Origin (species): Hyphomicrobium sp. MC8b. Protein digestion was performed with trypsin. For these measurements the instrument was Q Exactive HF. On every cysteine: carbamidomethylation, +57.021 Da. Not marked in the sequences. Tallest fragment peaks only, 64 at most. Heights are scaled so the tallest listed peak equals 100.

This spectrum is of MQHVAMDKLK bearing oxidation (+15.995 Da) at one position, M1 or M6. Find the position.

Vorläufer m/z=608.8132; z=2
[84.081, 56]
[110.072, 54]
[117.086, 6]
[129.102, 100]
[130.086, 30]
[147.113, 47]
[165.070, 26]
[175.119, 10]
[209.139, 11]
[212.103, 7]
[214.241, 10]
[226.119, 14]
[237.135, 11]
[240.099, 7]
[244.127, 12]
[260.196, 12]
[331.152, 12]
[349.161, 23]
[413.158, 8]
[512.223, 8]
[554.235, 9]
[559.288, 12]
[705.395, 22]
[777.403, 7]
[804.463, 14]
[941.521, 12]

The answer is M1, corresponding to M[+15.9949]QHVAMDKLK. Ion evidence (y6 at 705.395, y7 at 804.463 and y8 at 941.521) fits M1, not M6.

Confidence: secure
Assignments: 84.081 (Imm-K-NH3); 110.072 (Imm-H); 129.102 (y1-H2O); 130.086 (y1-NH3); 147.113 (y1); 212.103 (b2-CH4SO); 260.196 (y2); 349.161 (b3-CH4SO); 413.158 (b3); 512.223 (b4); 705.395 (y6); 804.463 (y7); 941.521 (y8)